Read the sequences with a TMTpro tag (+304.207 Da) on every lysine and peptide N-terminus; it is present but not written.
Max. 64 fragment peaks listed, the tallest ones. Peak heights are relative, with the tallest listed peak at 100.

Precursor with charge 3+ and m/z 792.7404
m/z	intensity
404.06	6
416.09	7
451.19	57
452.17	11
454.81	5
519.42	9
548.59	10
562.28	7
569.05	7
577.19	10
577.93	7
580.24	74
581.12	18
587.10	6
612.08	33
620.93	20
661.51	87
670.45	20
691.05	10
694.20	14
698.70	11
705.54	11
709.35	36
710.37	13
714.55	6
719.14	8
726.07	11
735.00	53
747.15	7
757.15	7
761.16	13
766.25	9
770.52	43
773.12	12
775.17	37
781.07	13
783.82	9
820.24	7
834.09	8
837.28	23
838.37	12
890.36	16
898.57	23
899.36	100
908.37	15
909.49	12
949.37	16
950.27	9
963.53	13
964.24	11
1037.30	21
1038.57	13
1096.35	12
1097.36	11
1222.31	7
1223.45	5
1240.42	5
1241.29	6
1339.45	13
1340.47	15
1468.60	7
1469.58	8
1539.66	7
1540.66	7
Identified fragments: b1 = 404.06 | y1 = 451.19 | y1 13C = 452.17 | y5²⁺ = 454.81 | y6²⁺ = 519.42 | y2-H2O = 562.28 | b8²⁺ = 577.19 | y2 = 580.24 | y2 13C = 581.12 | y8²⁺ = 612.08 | b9²⁺ = 620.93 | b10-H2O²⁺ = 661.51 | b10²⁺ = 670.45 | y3 = 709.35 | y3 13C = 710.37 | y10²⁺ = 714.55 | b11²⁺ = 735.00 | b12-H2O²⁺ = 761.16 | b12²⁺ = 770.52 | y4 = 837.28 | y4 13C = 838.37 | b14²⁺ = 899.36 | y5 = 908.37 | b6 = 949.37 | b6 13C = 950.27 | b15²⁺ = 963.53 | y6 = 1037.30 | b7 = 1096.35 | b9 = 1240.42 | b10 = 1339.45 | b11 = 1468.60 | b11 13C = 1469.58 | b12 = 1539.66 | b12 13C = 1540.66
Rank 1: VSDVDEFGSVEAQEEK 0.99
Chemical formula: C90[13C]14H164N20[15N]4O38 | Calculated monoisotopic mass: 2375.1989 Da | Cleavages seen: 11 of 15 | Taxon: Homo sapiens

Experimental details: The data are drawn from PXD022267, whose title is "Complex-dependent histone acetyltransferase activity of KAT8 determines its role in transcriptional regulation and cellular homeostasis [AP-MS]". The origin of the sample is Homo sapiens. Experimental condition: strain: THP-1; material: cells, anti-FLAG immunoprecipitate; treatment: anti-FLAG pull-down; mixed bait: parental, FLAG-KANSL2, FLAG-KANSL3, FLAG-KAT8. Peptides were produced with trypsin as the protease. The instrument was Orbitrap Fusion Lumos, and the fragmentation method was CID. Fragment m/z values are accurate only to about 0.5.